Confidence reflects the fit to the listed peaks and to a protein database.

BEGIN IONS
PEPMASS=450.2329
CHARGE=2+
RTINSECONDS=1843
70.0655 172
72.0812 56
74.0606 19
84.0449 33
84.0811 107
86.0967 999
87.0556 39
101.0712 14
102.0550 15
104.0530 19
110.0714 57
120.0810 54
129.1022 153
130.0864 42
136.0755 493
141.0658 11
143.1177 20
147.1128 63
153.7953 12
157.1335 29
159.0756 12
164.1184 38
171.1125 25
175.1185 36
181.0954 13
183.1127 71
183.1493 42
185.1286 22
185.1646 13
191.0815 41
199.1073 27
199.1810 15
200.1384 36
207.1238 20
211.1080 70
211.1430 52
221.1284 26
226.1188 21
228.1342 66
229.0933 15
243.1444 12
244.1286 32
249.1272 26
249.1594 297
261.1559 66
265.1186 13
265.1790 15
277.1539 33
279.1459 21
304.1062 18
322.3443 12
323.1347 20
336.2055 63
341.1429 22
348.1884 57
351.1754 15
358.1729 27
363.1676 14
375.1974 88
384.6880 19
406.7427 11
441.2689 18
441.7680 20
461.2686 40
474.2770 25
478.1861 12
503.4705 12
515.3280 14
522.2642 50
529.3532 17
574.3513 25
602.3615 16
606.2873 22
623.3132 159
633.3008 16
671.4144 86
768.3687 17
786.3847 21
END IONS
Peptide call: LYTFNNK
P(correct): 99%
Matched intensity: 63%
Bond coverage: 6 of 6
Matched peaks: 86.10 [Imm-L/I], 136.08 [Imm-Y], 249.16 [a2], 623.31 [y5], 129.10 [y1-H2O], 84.08 [Imm-K-NH3], 375.20 [y3], 261.16 [y2], 147.11 [y1], 120.08 [Imm-F], 522.26 [y4], 130.09 [y1-NH3], 87.06 [Imm-N], 277.15 [b2], 244.13 [y2-NH3], 358.17 [y3-NH3], 606.29 [y5-NH3], 786.38 [y6], 384.69 [y6-H2O^2], 74.06 [Imm-T], 768.37 [y6-H2O], 229.09 [internal-NN], 363.17 [internal-TFN], 265.12 [internal-YT], 243.14 [y2-H2O]

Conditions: Biological source: Maribacter sp. MAR_2009_72. Cleavage enzyme: trypsin. Fragmentation by HCD; spectra measured on Q Exactive HF.